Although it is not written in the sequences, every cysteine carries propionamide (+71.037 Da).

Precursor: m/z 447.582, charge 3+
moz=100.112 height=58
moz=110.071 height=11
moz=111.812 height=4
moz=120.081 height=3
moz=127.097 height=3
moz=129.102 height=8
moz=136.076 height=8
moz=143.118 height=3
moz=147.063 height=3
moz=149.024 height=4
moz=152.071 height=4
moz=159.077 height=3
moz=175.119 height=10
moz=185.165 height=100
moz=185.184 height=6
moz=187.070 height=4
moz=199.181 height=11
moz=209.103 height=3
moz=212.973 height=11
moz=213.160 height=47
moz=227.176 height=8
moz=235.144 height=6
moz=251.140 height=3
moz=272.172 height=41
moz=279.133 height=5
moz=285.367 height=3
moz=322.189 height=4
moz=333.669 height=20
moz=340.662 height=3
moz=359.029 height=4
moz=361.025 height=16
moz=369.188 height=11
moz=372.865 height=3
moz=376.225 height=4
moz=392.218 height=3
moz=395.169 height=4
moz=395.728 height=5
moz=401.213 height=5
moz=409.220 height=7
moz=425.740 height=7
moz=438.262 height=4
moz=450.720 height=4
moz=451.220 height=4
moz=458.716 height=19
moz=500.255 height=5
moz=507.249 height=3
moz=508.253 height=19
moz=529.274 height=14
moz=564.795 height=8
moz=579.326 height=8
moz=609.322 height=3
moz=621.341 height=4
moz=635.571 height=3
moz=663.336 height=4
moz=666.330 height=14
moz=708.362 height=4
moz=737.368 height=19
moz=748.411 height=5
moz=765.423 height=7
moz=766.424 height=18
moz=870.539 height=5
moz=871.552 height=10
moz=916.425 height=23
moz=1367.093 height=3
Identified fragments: -
Suggested sequence: unknown
Measured neutral mass: 1339.724 Da

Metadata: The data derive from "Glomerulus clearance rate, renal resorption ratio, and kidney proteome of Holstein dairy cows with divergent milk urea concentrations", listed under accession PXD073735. The sample was obtained from Bos taurus. Sample conditions: strain: German Holstein; material: kidney cortex and medulla; medium: total mixed ration, 15% crude protein. The sample was digested using trypsin. Spectrometer: Q Exactive HF.